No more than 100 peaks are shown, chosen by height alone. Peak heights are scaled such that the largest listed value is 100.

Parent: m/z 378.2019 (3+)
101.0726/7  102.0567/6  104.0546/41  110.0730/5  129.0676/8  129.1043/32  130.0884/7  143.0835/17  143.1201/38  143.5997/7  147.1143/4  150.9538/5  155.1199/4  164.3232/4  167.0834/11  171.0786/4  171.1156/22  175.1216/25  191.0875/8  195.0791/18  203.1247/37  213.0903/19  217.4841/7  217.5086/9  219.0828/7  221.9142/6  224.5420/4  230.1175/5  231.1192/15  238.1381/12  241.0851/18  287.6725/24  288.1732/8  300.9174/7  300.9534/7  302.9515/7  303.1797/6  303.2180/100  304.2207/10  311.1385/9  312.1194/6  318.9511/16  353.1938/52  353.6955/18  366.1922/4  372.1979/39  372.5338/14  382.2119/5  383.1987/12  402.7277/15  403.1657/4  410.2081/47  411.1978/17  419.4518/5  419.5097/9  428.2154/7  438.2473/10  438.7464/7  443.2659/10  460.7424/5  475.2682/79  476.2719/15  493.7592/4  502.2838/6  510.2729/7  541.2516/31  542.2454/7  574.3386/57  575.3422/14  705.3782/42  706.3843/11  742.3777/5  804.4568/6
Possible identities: {"QEAVMVGDKR": 0.99}
Modified residues: none | Mass error: +11.7 ppm | Share of listed intensity explained: 73% | Bonds covered: 7 of 9 | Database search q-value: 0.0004 | Observed mass: 1131.584 Da | Residues the ladder does not order: Q1-E2, G7-D8
Peak assignments:
101.0726 → a1
102.0567 → imm(E)
104.0546 → imm(M)
143.1201 → internal AV-CO
143.5997 → y2-NH3^2+
171.1156 → internal AV
175.1216 → y1
203.1247 → internal VM-CO
230.1175 → a2
231.1192 → internal VM
238.1381 → y4^2+
241.0851 → b2-NH3
287.6725 → y5^2+
288.1732 → y5^2+ 13C
303.2180 → y2
304.2207 → y2 13C
311.1385 → b3-H2O
312.1194 → b3-NH3
353.1938 → y6^2+
353.6955 → y6^2+ 13C
372.1979 → prec-H2O^3+
372.5338 → prec-H2O^3+ 13C
402.7277 → y7^2+
410.2081 → b4-H2O
428.2154 → b4
438.2473 → y8^2+
438.7464 → y8^2+ 13C
475.2682 → y4
476.2719 → y4 13C
493.7592 → y9-H2O^2+
541.2516 → b5-H2O
574.3386 → y5
575.3422 → y5 13C
705.3782 → y6
706.3843 → y6 13C
804.4568 → y7

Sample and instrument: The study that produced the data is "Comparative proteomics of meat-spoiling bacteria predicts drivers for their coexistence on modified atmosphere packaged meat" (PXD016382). Sample details: material: bacterial cells; medium: meat simulation medium; time: exponential growth phase. The peptides come from proteins digested with trypsin. Spectra were recorded on Q Exactive HF-X using HCD fragmentation.